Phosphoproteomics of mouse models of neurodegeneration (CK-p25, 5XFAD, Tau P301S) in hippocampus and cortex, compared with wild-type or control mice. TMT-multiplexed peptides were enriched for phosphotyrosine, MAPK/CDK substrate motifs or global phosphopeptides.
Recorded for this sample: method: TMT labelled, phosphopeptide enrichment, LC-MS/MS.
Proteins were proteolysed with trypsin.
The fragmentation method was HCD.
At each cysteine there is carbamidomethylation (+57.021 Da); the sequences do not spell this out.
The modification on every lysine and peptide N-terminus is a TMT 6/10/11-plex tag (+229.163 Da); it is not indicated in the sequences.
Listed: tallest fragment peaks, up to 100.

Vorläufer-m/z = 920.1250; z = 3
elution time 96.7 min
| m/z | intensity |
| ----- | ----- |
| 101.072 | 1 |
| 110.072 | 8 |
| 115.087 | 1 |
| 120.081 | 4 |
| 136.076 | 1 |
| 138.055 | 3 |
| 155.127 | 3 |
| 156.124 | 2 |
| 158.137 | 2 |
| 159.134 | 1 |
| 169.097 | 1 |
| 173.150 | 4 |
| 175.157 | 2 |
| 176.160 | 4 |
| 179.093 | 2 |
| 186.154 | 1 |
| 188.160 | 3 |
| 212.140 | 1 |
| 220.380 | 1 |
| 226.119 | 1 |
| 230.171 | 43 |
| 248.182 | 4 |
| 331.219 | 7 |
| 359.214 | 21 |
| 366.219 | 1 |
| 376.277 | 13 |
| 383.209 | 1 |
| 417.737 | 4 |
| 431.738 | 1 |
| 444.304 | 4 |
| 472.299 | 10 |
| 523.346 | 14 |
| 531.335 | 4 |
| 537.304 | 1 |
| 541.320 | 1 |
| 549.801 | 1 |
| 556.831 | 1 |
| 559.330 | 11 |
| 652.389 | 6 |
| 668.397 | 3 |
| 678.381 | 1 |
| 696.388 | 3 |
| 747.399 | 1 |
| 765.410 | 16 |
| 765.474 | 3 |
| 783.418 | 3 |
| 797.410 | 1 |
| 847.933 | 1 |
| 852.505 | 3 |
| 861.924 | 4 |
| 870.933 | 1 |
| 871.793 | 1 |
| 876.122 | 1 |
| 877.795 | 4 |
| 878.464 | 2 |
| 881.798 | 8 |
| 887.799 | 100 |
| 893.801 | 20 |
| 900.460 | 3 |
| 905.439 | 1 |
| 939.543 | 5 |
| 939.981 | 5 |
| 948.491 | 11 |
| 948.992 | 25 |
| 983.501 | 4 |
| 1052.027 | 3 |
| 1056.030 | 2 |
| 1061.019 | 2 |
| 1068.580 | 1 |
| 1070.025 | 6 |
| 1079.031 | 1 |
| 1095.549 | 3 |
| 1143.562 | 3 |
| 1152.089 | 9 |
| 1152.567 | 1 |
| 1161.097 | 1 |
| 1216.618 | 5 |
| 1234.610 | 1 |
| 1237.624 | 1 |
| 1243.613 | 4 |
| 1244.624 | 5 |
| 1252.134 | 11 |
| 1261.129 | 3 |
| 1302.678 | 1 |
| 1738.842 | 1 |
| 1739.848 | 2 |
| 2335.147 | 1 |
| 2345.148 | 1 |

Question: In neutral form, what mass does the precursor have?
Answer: 2757.353 Da, from (m/z − 1.00728) × 3.

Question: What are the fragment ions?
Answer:
y(1)	376.28
y(2)	523.35
y(3)	652.39
y(4)	765.47
y(5)	852.51
y(6)	939.54
y(7)	1068.58
y(9)	1302.68
y(14)^2	948.49
b(1)	359.21
b(2)	472.30
b(3)	559.33
b(4)	696.39
y(14)-NH3^2	939.98
b(3)-H2O	541.32
b(4)-H2O	678.38
b(5)-H3PO4	765.41
b(5)-H3PO4^2	383.21
b(6)-H3PO4^2	431.74
a(1)	331.22
a(2)	444.30
a(3)	531.34
a(4)	668.40
H immonium	110.07
F immonium	120.08
whole tag	230.17
y(14)^2 isotope	948.99

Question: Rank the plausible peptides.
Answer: ELSHS[Phospho]PPRENSFESSLEFK
ID confidence: 0.99